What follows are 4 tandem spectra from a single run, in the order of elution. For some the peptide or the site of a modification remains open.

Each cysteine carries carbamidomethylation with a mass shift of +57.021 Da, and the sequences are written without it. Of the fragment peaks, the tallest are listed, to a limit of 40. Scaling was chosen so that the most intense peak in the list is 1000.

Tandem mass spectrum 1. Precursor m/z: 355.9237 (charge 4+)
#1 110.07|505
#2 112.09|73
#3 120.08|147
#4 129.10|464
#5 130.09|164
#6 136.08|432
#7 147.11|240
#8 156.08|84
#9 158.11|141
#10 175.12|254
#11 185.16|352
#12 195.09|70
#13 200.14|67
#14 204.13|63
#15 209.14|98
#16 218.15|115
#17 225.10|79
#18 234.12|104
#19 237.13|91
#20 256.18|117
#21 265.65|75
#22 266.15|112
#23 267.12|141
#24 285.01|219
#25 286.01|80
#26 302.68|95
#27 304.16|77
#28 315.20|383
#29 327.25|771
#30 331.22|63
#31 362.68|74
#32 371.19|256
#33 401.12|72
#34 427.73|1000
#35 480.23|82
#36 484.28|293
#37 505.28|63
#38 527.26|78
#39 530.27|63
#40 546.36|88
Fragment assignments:
y_1	147.11
y_2	204.13
y_5	527.26
y_9^2	480.23
y_1-H2O	129.10
y_1-NH3	130.09
a_2	200.14
imm. H	110.07
imm. F	120.08
Top hit: LNFSHGTHGEHGK
Confidence: 0.90
Theoretical neutral mass: 1419.6644 Da
Precursor error: +0.9 ppm
Cleavages seen: 4 of 12

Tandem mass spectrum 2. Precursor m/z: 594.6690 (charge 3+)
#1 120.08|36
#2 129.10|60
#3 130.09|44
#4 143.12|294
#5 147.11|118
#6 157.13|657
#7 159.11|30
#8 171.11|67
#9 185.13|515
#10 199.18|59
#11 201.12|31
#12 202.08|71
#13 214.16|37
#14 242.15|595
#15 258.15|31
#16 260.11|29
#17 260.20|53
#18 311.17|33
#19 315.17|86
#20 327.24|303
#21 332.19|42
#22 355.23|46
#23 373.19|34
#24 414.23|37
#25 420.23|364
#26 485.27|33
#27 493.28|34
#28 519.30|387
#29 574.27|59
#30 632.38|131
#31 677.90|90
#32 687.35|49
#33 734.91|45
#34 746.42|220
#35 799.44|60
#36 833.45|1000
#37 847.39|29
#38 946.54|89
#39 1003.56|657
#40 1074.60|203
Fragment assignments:
y_1	147.11
y_4	332.19
y_13^2	677.90
y_14^2	734.91
y_15^2	799.44
b_2	185.13
y_1-H2O	129.10
y_1-NH3	130.09
y_2-NH3	201.12
y_3-NH3	258.15
y_4-NH3	315.17
a_2	157.13
imm. F	120.08
Top hit: ALENPERPFVAIIGGAK
Confidence: 0.90
Theoretical neutral mass: 1780.9836 Da
Precursor error: +0.9 ppm
Cleavages seen: 5 of 16
Likely also present: LAGISNIVCIK (2+), giving b_3 242.15, y_2 260.20, b_4 355.23, y_3 420.23, y_4 519.30, y_5 632.38, y_6 746.42, y_7 833.45, y_8 946.54, y_9 1003.56, y_10 1074.60

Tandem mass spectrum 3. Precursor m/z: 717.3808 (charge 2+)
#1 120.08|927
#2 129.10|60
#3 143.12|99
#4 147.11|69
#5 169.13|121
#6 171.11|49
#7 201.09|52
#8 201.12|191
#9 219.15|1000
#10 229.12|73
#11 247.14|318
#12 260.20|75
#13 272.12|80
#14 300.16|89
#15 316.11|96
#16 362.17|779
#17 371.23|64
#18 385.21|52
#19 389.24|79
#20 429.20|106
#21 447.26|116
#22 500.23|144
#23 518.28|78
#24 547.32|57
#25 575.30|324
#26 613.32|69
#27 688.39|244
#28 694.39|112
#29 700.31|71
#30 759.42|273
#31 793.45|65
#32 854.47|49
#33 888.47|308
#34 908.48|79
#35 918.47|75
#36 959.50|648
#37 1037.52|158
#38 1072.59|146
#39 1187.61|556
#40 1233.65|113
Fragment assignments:
y_1	147.11
y_2	260.20
y_3	389.24
y_4	518.28
y_5	575.30
y_6	688.39
y_7	759.42
y_8	888.47
y_9	959.50
y_10	1072.59
y_11	1187.61
b_2	247.14
b_3	362.17
y_1-H2O	129.10
y_3-H2O	371.23
a_2	219.15
internal LG-CO	143.12
internal LG	171.11
internal AE	201.09
internal DI-CO	201.12
internal DI	229.12
internal AEA	272.12
internal DIA	300.16
internal GEE	316.11
internal IAEA	385.21
internal DIAE	429.20
imm. F	120.08
Top hit: FVDIAEALGEEIK
Confidence: 0.99
Theoretical neutral mass: 1432.7450 Da
Precursor error: +1.5 ppm
Cleavages seen: 11 of 12

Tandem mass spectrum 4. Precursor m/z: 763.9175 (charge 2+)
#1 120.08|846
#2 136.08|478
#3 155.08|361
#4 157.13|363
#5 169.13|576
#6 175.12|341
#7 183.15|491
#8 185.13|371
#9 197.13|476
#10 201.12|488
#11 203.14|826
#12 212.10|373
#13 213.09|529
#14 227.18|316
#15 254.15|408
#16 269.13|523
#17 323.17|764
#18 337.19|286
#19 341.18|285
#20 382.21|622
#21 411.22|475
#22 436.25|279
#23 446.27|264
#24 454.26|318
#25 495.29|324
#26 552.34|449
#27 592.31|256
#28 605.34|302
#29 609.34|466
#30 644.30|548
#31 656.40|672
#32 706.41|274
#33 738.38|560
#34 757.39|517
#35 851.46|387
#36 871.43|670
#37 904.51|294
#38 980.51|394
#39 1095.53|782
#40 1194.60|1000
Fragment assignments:
y_2	203.14
y_7	656.40
b_6	644.30
b_7	757.39
b_8	871.43
y_2-H2O	185.13
internal PGV	254.15
internal PNG	269.13
internal PGVS	341.18
internal PNGI	382.21
internal PGVSL	454.26
internal PNGIL	495.29
internal PNGILN	609.34
imm. F	120.08
Top hit: FDPNGILNPGVSLLA
Confidence: 0.80

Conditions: The digest was prepared with trypsin. The peptide ions were fragmented by HCD; the mass spectrometer was Orbitrap Exploris 480.